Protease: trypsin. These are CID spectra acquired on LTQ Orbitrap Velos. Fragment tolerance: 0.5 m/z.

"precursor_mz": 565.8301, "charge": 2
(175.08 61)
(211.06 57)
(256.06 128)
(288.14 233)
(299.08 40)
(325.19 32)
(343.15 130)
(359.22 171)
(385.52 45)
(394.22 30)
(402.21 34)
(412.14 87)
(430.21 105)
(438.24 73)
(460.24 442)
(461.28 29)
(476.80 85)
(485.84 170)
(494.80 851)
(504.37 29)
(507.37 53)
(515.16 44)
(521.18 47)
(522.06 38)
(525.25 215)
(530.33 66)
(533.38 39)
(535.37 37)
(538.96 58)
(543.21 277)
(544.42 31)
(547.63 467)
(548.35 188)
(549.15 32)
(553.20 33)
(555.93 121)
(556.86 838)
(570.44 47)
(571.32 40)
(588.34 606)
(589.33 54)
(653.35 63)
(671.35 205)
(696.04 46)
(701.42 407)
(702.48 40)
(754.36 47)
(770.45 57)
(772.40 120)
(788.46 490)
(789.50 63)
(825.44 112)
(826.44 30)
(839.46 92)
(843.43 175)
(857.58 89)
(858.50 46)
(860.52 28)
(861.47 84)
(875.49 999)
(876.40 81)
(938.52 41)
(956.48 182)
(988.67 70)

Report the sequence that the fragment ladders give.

The precursor, m/z 565.8301 with charge state 2+, has neutral mass 1129.646 Da.

y series (read from the C-terminus; start 19.018, water plus a proton):
y1 175.08: +156.06 = R
y2 288.14: +113.06 = L/I
y3 359.22: +71.08 = A
y4 460.24: +101.02 = T
y5 588.34: +128.10 = K/Q
y6 701.42: +113.08 = L/I
y7 788.46: +87.04 = S
y8 875.49: +87.03 = S
y9 988.67: +113.18 = L/I
Taking the last y ion from MH+ leaves 141.98 = possibly A + A

In the b series, reading runs from the N-terminus and begins at a proton (1.007):
b? 256.06: +255.05 = tentatively R + V, order unknown
b? 343.15: +87.09 = S
b? 430.21: +87.06 = S
b? 543.21: +113.00 = L/I
b? 671.35: +128.14 = K/Q
b? 772.40: +101.05 = T
b? 843.43: +71.03 = A
b? 956.48: +113.05 = L/I
Between the last b ion and the whole peptide (MH+ - H2O): 156.16 = R

These singly charged ions give only part of the sequence: {141.98}LSSL(K/Q)TALR. L is written for L/I.

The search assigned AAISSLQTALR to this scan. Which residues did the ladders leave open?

Gap 141.98 -> AA (142.074)
The whole peptide comes to 1129.646 Da, against 1129.646 measured.

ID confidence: 99%
Fragment annotation: y8 = 875.49, y9²⁺ = 494.80, precursor-H2O²⁺ = 556.86, y5 = 588.34, y7 = 788.46, y4 = 460.24, y6 = 701.42, b6 = 543.21, y2 = 288.14, b6-H2O = 525.25, b7 = 671.35, b10 = 956.48, b9 = 843.43, y3 = 359.22, y9-H2O²⁺ = 485.84, b4 = 343.15, b3 = 256.06, b8 = 772.40, b9-H2O = 825.44, b5 = 430.21, b5-H2O = 412.14, y8 13C = 876.40, y8²⁺ = 438.24, y9 = 988.67, y10²⁺ = 530.33, b7-H2O = 653.35, y7 13C = 789.50, y1 = 175.08, y7-H2O = 770.45, y5 13C = 589.33, b8-H2O = 754.36, b10-H2O = 938.52, y6 13C = 702.48, a5 = 402.21, b4-H2O = 325.19, y4 13C = 461.28